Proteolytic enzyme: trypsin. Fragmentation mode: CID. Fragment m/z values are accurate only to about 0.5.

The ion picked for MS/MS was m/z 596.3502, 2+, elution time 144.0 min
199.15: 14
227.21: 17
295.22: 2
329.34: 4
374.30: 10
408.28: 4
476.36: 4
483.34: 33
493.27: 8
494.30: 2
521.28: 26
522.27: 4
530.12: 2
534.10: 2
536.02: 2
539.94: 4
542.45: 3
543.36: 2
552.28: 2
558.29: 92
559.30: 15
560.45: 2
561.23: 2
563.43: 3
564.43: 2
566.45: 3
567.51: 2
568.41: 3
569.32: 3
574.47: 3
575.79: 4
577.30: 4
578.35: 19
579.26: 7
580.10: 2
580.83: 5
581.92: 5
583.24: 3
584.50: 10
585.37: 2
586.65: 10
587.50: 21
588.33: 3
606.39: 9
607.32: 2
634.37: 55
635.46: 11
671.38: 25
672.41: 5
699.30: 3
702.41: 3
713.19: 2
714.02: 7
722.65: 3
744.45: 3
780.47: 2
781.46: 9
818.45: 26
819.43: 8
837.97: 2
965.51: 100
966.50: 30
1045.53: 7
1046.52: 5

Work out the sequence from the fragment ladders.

The precursor m/z of 596.3502 at charge 2+ translates to a neutral mass of 1190.686 Da.

y series, C-terminal residue first, counted from water plus a proton (19.018):
y? 558.29: +539.27 = an open gap
y? 671.38: +113.09 = L/I
y? 818.45: +147.07 = F
y? 965.51: +147.06 = F
Last y -> MH+ (whole peptide): 226.18 = a mass that would fit E + P, or L/I + L/I

b ions: N-terminus first, starting mass one proton (1.007):
b2 227.21: +226.20 = a mass that would fit E + P, or L/I + L/I
b3 374.30: +147.09 = F
b4 521.28: +146.98 = F
b5 634.37: +113.09 = L/I
b? 1045.53: +411.16 = an open gap
The whole peptide (MH+ - H2O) lies 128.15 above the last b ion, matching K/Q

Result: <226.20>FFL<411.16>(K/Q), incomplete where a mass is shown. Each L may be isoleucine.

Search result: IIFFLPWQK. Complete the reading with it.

II weighs 226.168, for the gap of 226.20.
PWQ weighs 411.191, for the gap of 411.16.
The peptide's calculated mass is 1190.685 Da.

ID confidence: confident
Labelled peaks:
558.29,y4
671.38,y5
818.45,y6
965.51,y7
483.34,y7(2+)
539.94,y8(2+)
227.21,b2
374.30,b3
521.28,b4
634.37,b5
1045.53,b8
199.15,a2
493.27,a4
606.39,a5
587.50,precursor-H2O(2+)
522.27,b4+i
559.30,y4+i
635.46,b5+i
672.41,y5+i
819.43,y6+i
966.50,y7+i
1046.52,b8+i